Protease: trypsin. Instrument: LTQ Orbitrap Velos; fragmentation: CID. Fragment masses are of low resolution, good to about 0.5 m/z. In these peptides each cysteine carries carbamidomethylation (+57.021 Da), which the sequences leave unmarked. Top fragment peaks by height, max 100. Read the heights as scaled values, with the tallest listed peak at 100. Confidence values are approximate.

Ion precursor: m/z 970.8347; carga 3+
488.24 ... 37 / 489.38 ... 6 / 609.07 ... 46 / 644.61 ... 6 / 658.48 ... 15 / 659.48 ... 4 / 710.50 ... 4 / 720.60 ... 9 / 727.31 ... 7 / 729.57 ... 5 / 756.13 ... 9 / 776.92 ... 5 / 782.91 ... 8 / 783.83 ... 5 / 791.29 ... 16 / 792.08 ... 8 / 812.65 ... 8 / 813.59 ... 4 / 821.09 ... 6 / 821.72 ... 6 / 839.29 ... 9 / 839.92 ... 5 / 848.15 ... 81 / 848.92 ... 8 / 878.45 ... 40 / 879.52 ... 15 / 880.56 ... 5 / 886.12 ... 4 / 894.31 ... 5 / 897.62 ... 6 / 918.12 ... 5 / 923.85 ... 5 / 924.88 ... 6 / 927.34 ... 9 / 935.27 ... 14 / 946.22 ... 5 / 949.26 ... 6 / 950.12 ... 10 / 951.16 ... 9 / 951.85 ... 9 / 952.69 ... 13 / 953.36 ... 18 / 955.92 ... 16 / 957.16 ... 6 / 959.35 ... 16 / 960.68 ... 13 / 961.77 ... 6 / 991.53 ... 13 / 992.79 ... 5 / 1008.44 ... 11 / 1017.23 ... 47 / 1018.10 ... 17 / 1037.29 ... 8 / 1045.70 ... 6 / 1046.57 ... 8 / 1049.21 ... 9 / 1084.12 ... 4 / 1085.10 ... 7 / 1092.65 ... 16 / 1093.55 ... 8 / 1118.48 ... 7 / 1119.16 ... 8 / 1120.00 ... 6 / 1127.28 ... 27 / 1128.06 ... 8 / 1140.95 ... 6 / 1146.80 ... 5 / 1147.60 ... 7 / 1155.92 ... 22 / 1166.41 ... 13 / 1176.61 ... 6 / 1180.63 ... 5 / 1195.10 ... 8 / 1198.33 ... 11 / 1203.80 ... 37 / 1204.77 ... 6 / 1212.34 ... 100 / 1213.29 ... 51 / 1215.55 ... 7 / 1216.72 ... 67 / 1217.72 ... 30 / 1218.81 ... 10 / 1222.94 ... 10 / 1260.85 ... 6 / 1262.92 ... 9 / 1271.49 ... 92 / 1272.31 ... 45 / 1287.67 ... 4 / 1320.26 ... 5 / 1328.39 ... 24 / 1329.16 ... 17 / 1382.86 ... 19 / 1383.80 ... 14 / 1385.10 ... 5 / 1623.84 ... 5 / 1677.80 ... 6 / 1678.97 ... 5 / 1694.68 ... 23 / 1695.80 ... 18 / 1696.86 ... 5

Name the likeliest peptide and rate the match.
1. AAINPLFSSVHDEQNAPQLGYGIPIMK - 99%

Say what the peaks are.
y4 488.24
y4 isotope 489.38
y11(2+) 609.07
y6 658.48
y6 isotope 659.48
b7 727.31
b15(2+) 812.65
b16(2+) 848.15
y8 878.45
y8 isotope 879.52
y17(2+) 955.92
b18(2+) 960.68
y9 991.53
b19-17(2+) or b19-18(2+) 1008.44
b19(2+) 1017.23
b20(2+) 1045.70
y19(2+) 1049.21
y20(2+) 1092.65
b21(2+) 1127.28
b22(2+) 1155.92
y21(2+) 1166.41
b23(2+) 1212.34
y11 1216.72
y11 isotope 1217.72
y22(2+) 1222.94
b24(2+) 1260.85
y23(2+) 1271.49
y12 1287.67
y24(2+) 1328.39
b26(2+) 1382.86
b15 1623.84
b16 1694.68
b16 isotope 1695.80

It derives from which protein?
Probable M18 family aminopeptidase 1 (apeA, P0C925), residues 338 to 364.

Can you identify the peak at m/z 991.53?
That peak, m/z 991.53, is y9: the last 9 residues (LGYGIPIMK), charge 1+.

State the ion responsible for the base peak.
m/z 1212.34 corresponds to b23(2+), i.e. the first 23 residues (AAINPLFSSVHDEQNAPQLGYGI), charge 2+.